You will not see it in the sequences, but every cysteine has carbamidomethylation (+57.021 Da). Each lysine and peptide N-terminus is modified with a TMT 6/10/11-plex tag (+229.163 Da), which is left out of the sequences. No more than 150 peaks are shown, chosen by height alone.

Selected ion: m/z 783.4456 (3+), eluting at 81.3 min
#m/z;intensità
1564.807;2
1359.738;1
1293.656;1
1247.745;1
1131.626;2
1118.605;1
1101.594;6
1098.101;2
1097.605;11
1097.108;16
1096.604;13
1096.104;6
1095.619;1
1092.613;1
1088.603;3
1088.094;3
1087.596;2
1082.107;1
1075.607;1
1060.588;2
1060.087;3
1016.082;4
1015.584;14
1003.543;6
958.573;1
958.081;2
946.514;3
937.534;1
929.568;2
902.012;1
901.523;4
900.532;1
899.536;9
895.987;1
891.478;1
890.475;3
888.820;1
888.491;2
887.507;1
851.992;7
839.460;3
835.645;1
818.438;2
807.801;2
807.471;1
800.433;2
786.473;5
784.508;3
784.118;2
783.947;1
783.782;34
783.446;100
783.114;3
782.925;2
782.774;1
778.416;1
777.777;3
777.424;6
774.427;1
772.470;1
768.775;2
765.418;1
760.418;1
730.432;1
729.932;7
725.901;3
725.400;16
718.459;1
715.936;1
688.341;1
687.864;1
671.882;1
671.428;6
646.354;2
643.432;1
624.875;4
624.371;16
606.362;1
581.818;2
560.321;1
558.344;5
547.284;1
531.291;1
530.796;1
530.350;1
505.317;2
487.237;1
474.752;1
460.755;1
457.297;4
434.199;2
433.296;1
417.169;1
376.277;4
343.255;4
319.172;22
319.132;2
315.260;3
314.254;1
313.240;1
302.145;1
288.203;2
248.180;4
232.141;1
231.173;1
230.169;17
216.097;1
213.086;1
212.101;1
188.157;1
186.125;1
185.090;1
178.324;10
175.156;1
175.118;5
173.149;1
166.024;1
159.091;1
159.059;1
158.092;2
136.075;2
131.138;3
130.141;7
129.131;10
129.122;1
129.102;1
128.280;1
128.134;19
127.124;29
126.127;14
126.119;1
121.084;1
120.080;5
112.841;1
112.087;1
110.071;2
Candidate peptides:
1) LNTIIDSDKIMVLDSGR | 99%
Modified residues: only the fixed ones; Error: -1.6 ppm; Intensity explained: 71%; Cleavages seen: 15 of 16; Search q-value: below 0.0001; Protein: ATP-binding cassette sub-family C member 4 (ABCC4, O15439); Protein's organism: Homo sapiens; Residues the ladder does not order: S7-D8
Matched peaks: 112.09: Imm-R-NH3, 126.12: reporter, 126.13: reporter, 127.12: reporter, 128.13: reporter, 129.13: reporter, 130.14: reporter, 131.14: reporter, 158.09: y1-NH3, 175.12: y1, 216.10: int(NT), 230.17: whole tag, 231.17: whole tag iso1, 232.14: y2, 302.15: y3-NH3, 315.26: a1, 319.17: y3, 343.26: b1, 417.17: y4-NH3, 434.20: y4, 457.30: b2, 530.35: a3, 547.28: y5, 558.34: b3, 560.32: int(SDK), 624.37: y9^2+, 624.88: y9^2+ iso1, 643.43: a4, 646.35: y6, 671.43: b4, 725.40: y11^2+, 725.90: y11^2+ iso1, 729.93: b9^2+, 730.43: b9^2+ iso1, 777.78: precursor-NH3^3+, 783.45: precursor^3+, 783.78: precursor^3+ iso1, 784.12: precursor^3+ iso2, 786.47: b10^2+, 839.46: y13^2+, 851.99: b11^2+, 890.48: y8, 891.48: y8 iso1, 895.99: y14^2+, 899.54: b6, 900.53: b6 iso1, 901.52: b12^2+, 946.51: y15^2+, 958.08: b13^2+, 1003.54: y16^2+, 1015.58: b14^2+, 1016.08: b14^2+ iso1, 1101.59: b8, 1247.75: y9, 1564.81: y12

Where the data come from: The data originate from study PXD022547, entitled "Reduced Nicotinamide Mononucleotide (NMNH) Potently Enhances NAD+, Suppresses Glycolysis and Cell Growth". The sample under study is from Homo sapiens. Experimental condition: material: cultured cells. Proteins were digested with trypsin. The peptide ions were fragmented by HCD; the mass spectrometer was Orbitrap Fusion Lumos.